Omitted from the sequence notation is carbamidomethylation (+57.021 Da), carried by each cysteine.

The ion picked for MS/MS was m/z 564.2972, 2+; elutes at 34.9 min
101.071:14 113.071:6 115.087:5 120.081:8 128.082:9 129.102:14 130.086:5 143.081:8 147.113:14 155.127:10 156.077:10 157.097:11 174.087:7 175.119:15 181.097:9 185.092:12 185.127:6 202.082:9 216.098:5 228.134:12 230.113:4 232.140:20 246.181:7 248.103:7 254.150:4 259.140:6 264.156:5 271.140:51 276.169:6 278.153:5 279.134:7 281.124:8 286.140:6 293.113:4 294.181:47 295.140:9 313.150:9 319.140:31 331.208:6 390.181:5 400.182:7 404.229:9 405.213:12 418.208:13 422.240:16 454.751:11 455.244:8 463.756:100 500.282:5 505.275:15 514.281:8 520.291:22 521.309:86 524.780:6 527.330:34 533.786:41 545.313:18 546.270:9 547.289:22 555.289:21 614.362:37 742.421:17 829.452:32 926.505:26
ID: (carb)-GTPSQSPVVGR, fairly high
Mods: carbamylation on the N-terminus
Elemental formula: C46H78N16O17
Calculated mass: 1126.5731 Da
Intensity explained: 50%
Bonds covered: 9 of 10
Organism: Homo sapiens
Observed mass: 1126.580 Da
Residues whose order the peaks leave open: P7-V8
Ion assignments:
Q immonium	101.071
VG-28 internal	129.102
VG internal	157.097
a2	174.087
y1	175.119
PS internal	185.092
b2	202.082
SQ internal	216.098
y2	232.140
a3	271.140
b3-18	281.124
TPS internal	286.140
PSQ-18 internal	295.140
PSQ internal	313.150
y3	331.208
PSQS internal	400.182
y9-18^2	454.751
y9-17^2	455.244
y9^2	463.756
y10-18^2	505.275
y10^2	514.281
y5	527.330
parent-18^2	555.289
y6	614.362
y7	742.421
y8	829.452
y9	926.505

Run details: The sample originates from Homo sapiens. Recorded for this sample: material: cells; strain: 143B.TK- and its rho0 derivative (mixed); method: SILAC labelling, Q Exactive; silac mix: rho0 cells versus parental 143B.TK- cells. Digestion: trypsin. Method used for fragmentation: HCD.